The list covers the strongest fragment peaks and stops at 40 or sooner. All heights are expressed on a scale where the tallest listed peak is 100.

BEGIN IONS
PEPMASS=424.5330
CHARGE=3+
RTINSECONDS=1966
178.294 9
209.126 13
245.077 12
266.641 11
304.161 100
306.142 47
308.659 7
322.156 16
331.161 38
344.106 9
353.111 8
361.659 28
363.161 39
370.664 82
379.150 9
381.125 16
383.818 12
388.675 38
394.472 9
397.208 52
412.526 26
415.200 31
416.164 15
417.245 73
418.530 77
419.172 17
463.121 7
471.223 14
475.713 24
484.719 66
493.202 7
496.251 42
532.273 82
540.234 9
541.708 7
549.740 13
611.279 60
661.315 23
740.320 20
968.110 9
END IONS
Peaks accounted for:
304.16: y(2)
417.25: y(3)
209.13: y(3)^2
532.27: y(4)
266.64: y(4)^2
661.32: y(5)
331.16: y(5)^2
388.68: y(6)^2
496.25: b(5)
611.28: b(6)
306.14: b(6)^2
740.32: b(7)
370.66: b(7)^2
484.72: b(9)^2
322.16: y(5)-H2O^2
361.66: b(7)-H2O^2
419.17: b(8)-H2O^2
475.71: b(9)-H2O^2
540.23: b(10)-H2O^2
418.53: precursor-H2O^3
245.08: int(DE)
Best candidate: AHSSLDEDLER (0.99)
Monoisotopic mass: 1270.5790 Da
Mass error: -1.4 ppm
Matched intensity: 74%
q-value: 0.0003
Protein match: Inactive serine/threonine-protein kinase TEX14 (Tex14, Q7M6U3)
Position in protein: 1355-1365
Observed mass: 1270.577 Da
Order not shown by the fragments: A1-L5, E10-R11

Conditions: The biological material was derived from Mus musculus. Recorded for this sample: strain: mouse embryonic stem cells; material: nuclear extract; treatment: DSSO cross-linking; extract: anti-ARID1A immunoprecipitation, high-pH reversed-phase fractionated. Enzymatic digestion was performed using trypsin. Mass spectrometer: Orbitrap Fusion Lumos. Fragmentation method: CID.